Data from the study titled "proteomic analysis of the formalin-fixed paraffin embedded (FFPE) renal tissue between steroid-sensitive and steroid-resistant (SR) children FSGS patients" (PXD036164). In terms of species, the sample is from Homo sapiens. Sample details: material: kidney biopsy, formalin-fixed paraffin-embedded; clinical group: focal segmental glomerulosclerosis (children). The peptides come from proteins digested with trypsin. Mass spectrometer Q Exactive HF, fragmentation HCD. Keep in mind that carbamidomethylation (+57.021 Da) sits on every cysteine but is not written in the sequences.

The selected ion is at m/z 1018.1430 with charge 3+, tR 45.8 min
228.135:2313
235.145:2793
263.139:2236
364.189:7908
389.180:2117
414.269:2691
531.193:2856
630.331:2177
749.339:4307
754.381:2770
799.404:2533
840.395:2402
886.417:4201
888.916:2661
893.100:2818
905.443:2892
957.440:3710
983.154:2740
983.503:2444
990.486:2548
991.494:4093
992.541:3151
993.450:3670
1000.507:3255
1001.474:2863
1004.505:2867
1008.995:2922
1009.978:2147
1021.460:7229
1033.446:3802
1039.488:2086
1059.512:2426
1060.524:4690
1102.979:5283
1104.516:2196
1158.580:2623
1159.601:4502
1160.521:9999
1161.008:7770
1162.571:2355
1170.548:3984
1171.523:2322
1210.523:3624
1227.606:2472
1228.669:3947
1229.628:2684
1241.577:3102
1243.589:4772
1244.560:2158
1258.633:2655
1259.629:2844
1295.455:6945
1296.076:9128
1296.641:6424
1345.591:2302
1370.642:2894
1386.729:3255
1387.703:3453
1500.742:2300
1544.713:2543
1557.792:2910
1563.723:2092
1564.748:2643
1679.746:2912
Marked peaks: 749.339 -> y7; 1033.446 -> y9; 1241.577 -> y11; 957.440 -> y17(2+); 1021.460 -> y19(2+); 1102.979 -> y20(2+); 1160.521 -> y21(2+); 364.189 -> b3; 993.450 -> b9-H2O; 1001.474 -> b19-H2O(2+)
Proposed peptide: SIYVGNVDYGATAEELEAHFHGCGSVNR
Probability: 0.90
PTMs: only the fixed ones | Monoisotopic mass: 3051.3781 Da | Matched intensity: 23% | Backbone bonds with an ion: 8 of 27 | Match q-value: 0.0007 | Measured neutral mass: 3051.407 Da | Order not fixed by the main ion series: S1-Y3, V4-V7, G10-A11, T12-E17, A18-H19, F20-H21, G22-R28